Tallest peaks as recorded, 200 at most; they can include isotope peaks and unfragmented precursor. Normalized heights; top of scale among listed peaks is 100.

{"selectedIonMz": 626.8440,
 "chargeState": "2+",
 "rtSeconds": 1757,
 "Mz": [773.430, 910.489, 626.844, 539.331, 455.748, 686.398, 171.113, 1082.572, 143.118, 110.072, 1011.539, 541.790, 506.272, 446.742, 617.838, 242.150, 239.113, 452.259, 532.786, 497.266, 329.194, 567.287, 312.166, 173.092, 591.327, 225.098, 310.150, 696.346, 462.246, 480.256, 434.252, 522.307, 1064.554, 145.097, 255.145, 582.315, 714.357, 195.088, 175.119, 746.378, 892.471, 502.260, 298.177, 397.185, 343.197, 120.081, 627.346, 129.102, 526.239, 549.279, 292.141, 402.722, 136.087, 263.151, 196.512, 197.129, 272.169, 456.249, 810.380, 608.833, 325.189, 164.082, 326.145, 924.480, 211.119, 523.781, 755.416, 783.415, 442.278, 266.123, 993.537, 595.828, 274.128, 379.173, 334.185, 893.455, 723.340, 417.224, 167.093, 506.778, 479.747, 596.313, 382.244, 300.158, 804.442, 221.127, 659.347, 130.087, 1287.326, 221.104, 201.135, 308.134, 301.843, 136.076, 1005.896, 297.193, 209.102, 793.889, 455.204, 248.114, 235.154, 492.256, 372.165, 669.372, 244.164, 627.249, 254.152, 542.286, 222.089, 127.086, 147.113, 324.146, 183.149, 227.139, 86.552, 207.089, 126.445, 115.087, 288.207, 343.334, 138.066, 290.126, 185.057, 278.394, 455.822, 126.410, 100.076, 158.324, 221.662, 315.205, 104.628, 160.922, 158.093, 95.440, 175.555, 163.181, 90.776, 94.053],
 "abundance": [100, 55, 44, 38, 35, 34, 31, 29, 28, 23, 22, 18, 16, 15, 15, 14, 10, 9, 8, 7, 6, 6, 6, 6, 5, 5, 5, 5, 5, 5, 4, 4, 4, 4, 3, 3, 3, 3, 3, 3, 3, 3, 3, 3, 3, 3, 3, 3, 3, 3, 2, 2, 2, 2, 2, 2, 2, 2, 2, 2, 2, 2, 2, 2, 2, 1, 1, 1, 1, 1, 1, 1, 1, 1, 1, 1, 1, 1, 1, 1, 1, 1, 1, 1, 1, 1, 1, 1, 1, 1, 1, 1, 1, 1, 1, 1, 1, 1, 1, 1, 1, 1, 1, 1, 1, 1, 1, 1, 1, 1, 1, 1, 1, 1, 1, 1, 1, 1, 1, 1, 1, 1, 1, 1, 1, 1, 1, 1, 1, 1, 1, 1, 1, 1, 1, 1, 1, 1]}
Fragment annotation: 175.119 y1 +R, 272.169 y2 +P, 329.194 y3 +G, 442.278 y4 +L, 539.331 y5 +P, 686.398 y6 +F, 773.430 y7 +S, 910.489 y8 +H, 455.748 y8++, 1011.539 y9 +T, 506.272 y9++, 1082.572 y10 +A, 541.790 y10++, 591.327 y11++ +V, 171.113 b2 +AV, 242.150 b3 +A, 343.197 b4 +T, 480.256 b5 +H, 567.287 b6 +S, 714.357 b7 +F, 158.093 y1-NH3, 255.145 y2-NH3, 312.166 y3-NH3, 522.307 y5-NH3, 669.372 y6-NH3, 755.416 y7-H2O, 892.471 y8-H2O, 893.455 y8-NH3, 446.742 y8-H2O++, 497.266 y9-H2O++, 1064.554 y10-H2O, 532.786 y10-H2O++, 582.315 y11-H2O++, 325.189 b4-H2O, 462.246 b5-H2O, 549.279 b6-H2O, 696.346 b7-H2O, 143.118 a2, 315.205 a4, 452.259 a5, 617.838 parent-H2O++, 626.844 parent++, 145.097 int. AT-CO, 173.092 int. AT, 207.089 int. HS-H2O, 211.119 int. TH-CO, 221.104 int. TH-H2O, 225.098 int. HS, 239.113 int. TH, 292.141 int. ATH-H2O, 308.134 int. THS-H2O, 310.150 int. ATH, 326.145 int. THS, 372.165 int. HSF, 397.185 int. ATHS, 110.072 imm H, 120.081 imm F, 456.249 y8++ isotope, 506.778 y9++ isotope, 627.346 parent++ isotope
Candidate peptides:
1. AVATHSFPLGPR | 0.99
Intensity explained: 88%
Bond coverage: 11 of 11
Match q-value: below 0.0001
Measured neutral mass: 1251.673 Da
Order taken from the database: none

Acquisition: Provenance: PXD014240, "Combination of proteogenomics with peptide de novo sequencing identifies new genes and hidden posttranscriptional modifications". Sample source (organism): Sordaria macrospora. Recorded for this sample: strain: R19027 (wild type); genotype: wild type; genome: PRJNA391581; material: mycelium; time: 7 days; medium: BMM liquid medium; method: trypsin digestion, pH 8. Protein cleavage by trypsin.